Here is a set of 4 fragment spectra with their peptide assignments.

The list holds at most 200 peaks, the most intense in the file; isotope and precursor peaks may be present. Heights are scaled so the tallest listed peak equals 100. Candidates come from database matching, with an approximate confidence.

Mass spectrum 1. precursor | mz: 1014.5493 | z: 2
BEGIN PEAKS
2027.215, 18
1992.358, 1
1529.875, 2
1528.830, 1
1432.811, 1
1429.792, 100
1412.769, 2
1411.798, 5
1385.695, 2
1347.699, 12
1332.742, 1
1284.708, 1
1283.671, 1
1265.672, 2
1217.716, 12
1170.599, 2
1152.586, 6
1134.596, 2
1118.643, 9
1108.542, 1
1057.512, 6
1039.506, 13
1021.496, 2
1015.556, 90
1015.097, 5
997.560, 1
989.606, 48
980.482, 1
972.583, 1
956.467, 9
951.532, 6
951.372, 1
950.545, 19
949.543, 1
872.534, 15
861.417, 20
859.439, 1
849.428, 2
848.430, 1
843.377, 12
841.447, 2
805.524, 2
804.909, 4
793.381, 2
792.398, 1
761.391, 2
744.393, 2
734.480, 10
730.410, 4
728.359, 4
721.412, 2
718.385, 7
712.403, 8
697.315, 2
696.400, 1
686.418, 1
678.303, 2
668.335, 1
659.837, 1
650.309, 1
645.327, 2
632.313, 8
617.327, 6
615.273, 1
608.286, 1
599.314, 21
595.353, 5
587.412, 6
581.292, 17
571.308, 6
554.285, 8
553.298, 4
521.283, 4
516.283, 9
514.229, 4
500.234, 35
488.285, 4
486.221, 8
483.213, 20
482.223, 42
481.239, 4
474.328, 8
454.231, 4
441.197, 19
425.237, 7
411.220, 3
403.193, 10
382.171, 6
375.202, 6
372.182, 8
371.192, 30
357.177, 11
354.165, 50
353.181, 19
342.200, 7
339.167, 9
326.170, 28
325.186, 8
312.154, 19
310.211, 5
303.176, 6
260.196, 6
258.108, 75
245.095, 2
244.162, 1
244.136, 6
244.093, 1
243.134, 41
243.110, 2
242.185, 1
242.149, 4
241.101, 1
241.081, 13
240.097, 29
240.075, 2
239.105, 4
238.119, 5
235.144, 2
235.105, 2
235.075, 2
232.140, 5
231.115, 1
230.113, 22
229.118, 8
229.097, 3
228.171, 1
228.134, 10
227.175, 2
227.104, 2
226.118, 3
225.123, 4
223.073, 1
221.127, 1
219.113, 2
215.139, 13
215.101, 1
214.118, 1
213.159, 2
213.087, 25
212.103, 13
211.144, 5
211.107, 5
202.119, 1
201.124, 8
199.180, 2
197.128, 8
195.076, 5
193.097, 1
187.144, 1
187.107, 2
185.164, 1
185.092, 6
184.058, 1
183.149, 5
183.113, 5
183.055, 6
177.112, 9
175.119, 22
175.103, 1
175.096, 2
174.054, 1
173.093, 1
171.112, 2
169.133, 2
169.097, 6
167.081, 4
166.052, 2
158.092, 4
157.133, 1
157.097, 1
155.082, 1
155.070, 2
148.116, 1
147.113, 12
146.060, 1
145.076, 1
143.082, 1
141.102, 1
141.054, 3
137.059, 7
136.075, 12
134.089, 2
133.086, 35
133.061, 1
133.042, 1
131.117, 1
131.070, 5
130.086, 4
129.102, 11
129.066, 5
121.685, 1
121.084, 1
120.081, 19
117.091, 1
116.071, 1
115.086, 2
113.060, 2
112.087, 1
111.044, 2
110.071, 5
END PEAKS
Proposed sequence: QEIEVPDVEPSAFLTLLK 99%
Bonds covered: 14 of 17
Peak identities: 1429.792 is y13+; 258.108 is b2+; 354.165 is b3-NH3+; 989.606 is y9+; 482.223 is b4-H2O+; 243.134 is internal EI; 500.234 is b4+; 371.192 is b3+; 240.097 is b2-H2O+; 326.170 is internal EVP; 213.087 is internal PD; 230.113 is a2+; 483.213 is b4-NH3+; 312.154 is internal VPD; 441.197 is internal EVPD; 120.081 is imm. F; 353.181 is b3-H2O+; 581.292 is b5-H2O+; 241.081 is b2-NH3+; 215.139 is internal LT; 1217.716 is y11+; 147.113 is y1+; 129.102 is y1-H2O+; 734.480 is y6+; 516.283 is internal PSAFL; 1118.643 is y10+; 474.328 is y4+; 229.118 is internal EV; 197.128 is internal VP; 201.124 is internal EV-CO; 342.200 is internal IEV; 185.092 is internal PS; 260.196 is y2+; 244.136 is internal EI M+1; 587.412 is y5+; 617.327 is internal PSAFLT; 211.107 is internal EV-H2O; 225.123 is internal EI-H2O; 167.081 is internal PS-H2O; 130.086 is y1-NH3+; 411.220 is internal VPDV; 805.524 is y7+; 227.175 is internal LL; 199.180 is internal LL-CO; 1412.769 is y13-NH3+; 187.107 is internal DV-CO; 219.113 is internal AF; 227.104 is internal EP; 169.133 is internal VP-CO; 242.185 is y2-H2O+; 241.101 is b2-H2O+ M+1; 1332.742 is y12+; 187.144 is internal LT-CO; 157.097 is internal PS-CO; 972.583 is y9-NH3+; 231.115 is a2+ M+1; 148.116 is y1+ M+1; 121.084 is imm. F M+1; 215.101 is internal DV

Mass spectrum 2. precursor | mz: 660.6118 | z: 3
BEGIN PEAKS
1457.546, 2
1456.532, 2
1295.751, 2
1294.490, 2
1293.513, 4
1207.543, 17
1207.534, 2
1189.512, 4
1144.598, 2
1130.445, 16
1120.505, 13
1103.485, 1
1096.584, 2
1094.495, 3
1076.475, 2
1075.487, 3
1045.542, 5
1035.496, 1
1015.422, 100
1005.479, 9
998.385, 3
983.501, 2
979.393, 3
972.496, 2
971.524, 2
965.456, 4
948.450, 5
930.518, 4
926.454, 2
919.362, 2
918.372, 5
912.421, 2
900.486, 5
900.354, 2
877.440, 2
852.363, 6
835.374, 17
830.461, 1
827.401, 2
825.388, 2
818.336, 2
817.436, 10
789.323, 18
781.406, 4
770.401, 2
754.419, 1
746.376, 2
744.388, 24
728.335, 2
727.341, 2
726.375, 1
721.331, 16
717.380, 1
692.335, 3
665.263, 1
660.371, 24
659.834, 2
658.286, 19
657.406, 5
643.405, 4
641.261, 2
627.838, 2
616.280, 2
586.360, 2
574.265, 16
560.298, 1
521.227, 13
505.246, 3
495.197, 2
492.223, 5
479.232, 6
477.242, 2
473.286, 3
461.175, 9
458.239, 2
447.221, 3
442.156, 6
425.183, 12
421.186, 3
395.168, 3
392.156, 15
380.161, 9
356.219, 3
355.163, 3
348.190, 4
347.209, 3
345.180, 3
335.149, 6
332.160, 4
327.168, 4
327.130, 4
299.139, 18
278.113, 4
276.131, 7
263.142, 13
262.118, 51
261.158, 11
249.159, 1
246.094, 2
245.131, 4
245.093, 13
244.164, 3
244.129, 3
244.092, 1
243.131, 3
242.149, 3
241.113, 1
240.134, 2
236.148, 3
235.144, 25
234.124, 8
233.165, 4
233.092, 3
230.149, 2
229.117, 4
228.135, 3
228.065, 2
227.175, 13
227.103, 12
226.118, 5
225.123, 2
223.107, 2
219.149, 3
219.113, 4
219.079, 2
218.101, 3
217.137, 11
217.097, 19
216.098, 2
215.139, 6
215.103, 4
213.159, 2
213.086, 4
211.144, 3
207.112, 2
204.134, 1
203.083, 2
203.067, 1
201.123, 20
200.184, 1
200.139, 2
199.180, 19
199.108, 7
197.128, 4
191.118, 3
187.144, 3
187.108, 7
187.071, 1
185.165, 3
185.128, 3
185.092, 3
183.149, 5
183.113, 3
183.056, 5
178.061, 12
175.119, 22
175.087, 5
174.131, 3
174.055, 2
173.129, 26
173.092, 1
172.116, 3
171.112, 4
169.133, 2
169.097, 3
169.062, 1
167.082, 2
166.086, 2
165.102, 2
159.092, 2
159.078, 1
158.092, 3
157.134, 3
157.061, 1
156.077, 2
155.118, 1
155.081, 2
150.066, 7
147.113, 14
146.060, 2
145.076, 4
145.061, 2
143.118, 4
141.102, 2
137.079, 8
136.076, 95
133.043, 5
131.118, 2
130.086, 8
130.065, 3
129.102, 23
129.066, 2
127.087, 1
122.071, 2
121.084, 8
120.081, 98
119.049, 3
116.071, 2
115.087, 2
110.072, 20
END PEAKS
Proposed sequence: FNYVYYDPEMHWC[Carbamidomethyl]R 99%
Bonds covered: 11 of 13
Peak identities: 1015.422 is y7+; 120.081 is imm. F; 136.076 is imm. Y; 262.118 is b2+; 175.119 is y1+; 110.072 is imm. H; 658.286 is y4+; 789.323 is y5+; 1130.445 is y8+; 245.093 is b2-NH3+; 521.227 is y3+; 227.103 is internal PE; 425.183 is b3+; 234.124 is a2+; 137.079 is imm. Y M+1; 121.084 is imm. F M+1; 199.108 is internal PE-CO; 335.149 is y2+; 133.043 is imm. C(cam); 918.372 is y6+; 278.113 is internal NY; 1293.513 is y9+; 213.086 is internal DP; 185.092 is internal DP-CO; 158.092 is y1-NH3+; 395.168 is y5++; 159.092 is imm. W; 900.354 is y6-H2O+; 246.094 is b2-NH3+ M+1; 641.261 is y4-NH3+

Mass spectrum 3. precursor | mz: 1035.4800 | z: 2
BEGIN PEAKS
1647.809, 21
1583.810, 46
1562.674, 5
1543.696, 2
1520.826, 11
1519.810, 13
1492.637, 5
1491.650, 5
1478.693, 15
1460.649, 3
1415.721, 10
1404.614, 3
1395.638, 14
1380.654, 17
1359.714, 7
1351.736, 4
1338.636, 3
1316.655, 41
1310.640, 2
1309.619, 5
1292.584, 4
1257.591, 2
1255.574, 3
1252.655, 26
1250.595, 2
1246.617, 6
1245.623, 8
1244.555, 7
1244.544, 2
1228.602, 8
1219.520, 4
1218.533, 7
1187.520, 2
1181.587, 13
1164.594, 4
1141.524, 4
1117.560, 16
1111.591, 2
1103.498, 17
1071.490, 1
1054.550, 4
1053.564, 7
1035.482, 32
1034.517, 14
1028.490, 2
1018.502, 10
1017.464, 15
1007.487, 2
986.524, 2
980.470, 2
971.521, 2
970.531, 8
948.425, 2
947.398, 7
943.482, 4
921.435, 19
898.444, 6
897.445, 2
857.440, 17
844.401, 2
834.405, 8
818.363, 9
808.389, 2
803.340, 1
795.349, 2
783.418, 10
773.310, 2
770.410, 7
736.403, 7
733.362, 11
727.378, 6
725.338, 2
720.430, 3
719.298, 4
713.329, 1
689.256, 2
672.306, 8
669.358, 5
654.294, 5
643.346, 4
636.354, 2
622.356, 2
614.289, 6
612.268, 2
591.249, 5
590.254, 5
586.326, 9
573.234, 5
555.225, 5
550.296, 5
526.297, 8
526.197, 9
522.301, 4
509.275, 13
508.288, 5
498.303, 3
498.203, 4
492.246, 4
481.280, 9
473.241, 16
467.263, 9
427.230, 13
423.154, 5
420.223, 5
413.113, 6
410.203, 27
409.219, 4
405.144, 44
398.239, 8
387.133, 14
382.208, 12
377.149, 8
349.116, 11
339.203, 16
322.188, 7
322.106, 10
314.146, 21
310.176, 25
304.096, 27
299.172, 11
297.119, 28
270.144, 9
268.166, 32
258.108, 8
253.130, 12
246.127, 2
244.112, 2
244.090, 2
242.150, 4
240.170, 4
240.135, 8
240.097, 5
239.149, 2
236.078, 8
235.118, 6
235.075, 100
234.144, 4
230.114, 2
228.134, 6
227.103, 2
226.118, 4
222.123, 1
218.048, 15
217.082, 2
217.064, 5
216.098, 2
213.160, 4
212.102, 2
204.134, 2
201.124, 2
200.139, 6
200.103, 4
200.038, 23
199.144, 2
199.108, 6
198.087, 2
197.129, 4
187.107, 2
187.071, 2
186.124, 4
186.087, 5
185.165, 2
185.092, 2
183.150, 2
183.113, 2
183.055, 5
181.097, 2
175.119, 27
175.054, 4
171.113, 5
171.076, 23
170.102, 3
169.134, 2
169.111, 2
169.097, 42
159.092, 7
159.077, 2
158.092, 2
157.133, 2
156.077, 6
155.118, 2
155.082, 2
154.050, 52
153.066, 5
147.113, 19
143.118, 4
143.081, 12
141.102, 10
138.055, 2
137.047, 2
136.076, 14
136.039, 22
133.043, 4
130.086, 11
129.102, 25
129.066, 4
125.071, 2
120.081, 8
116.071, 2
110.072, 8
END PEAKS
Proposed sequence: M[Oxidation]SNLEQGGNTSAQTDILM[Oxidation]K 90%
Bonds covered: 7 of 18
Peak identities: 235.075 is b2+; 1035.482 is precursor++; 129.102 is y1-H2O+; 171.076 is b2-CH4SO+; 147.113 is y1+; 130.086 is y1-NH3+; 349.116 is b3+; 1415.721 is y14-CH4SO+; 236.078 is b2+ M+1; 947.398 is b9+; 736.403 is y6+; 217.064 is b2-H2O+; 591.249 is b5+; 573.234 is b5-H2O+; 719.298 is b6+

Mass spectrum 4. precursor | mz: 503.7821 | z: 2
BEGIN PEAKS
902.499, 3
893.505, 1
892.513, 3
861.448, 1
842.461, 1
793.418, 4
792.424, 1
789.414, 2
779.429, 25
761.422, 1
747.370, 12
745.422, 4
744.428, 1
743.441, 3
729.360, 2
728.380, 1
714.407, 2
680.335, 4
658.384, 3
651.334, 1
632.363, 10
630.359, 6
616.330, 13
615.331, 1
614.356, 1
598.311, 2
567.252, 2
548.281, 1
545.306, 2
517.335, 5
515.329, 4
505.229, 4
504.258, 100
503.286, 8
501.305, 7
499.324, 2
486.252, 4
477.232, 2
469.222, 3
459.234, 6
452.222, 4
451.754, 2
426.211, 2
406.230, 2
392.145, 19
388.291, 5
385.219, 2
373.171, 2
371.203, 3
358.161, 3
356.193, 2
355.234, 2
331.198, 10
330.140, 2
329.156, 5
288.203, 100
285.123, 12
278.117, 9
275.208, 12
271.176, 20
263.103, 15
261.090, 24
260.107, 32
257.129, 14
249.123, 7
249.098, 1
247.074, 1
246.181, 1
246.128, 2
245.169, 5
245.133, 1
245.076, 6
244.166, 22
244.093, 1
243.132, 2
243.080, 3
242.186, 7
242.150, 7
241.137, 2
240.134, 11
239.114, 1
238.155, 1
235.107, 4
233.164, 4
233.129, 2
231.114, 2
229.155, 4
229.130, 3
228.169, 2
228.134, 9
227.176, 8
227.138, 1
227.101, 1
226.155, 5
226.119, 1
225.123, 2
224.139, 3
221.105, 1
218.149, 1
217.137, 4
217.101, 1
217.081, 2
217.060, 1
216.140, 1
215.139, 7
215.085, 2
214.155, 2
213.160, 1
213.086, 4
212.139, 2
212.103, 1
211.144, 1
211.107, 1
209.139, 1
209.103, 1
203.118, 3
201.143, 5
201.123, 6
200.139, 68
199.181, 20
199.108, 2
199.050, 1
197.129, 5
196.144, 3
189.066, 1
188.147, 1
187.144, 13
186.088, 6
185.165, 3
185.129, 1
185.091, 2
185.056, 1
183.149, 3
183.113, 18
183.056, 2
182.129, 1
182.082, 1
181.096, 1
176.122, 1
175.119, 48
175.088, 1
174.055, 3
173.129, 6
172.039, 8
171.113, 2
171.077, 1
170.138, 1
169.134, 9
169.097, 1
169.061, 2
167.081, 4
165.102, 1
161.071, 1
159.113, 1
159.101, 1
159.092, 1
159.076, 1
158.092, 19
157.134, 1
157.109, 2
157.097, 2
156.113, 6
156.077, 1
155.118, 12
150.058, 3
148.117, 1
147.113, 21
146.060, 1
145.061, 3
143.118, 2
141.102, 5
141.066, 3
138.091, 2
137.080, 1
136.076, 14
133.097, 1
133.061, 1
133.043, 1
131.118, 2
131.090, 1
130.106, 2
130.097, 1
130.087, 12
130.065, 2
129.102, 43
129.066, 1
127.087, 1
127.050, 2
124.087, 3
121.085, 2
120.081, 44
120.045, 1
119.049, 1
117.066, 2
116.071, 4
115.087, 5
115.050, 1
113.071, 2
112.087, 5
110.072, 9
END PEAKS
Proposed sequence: NLFDELKK 99%
Bonds covered: 7 of 7
Peak identities: 200.139 is a2+; 120.081 is imm. F; 129.102 is y1-H2O+; 779.429 is y6+; 147.113 is y1+; 392.145 is internal FDE; 275.208 is y2+; 130.087 is y1-NH3+; 632.363 is y5+; 228.134 is b2+; 517.335 is y4+; 201.143 is a2+ M+1; 388.291 is y3+; 505.229 is internal LFDE; 358.161 is internal DEL; 892.513 is y7+; 499.324 is y4-H2O+; 121.085 is imm. F M+1; 211.107 is b2-NH3+; 148.117 is y1+ M+1; 614.356 is y5-H2O+; 761.422 is y6-H2O+; 615.331 is y5-NH3+; 131.090 is y1-NH3+ M+1

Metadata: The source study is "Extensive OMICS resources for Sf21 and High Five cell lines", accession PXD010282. Species listed for the study: Spodoptera frugiperda and Trichoplusia ni. Proteolytic enzyme: trypsin. Multiply charged fragments may be listed at their singly charged m/z, since the data were charge-deconvoluted.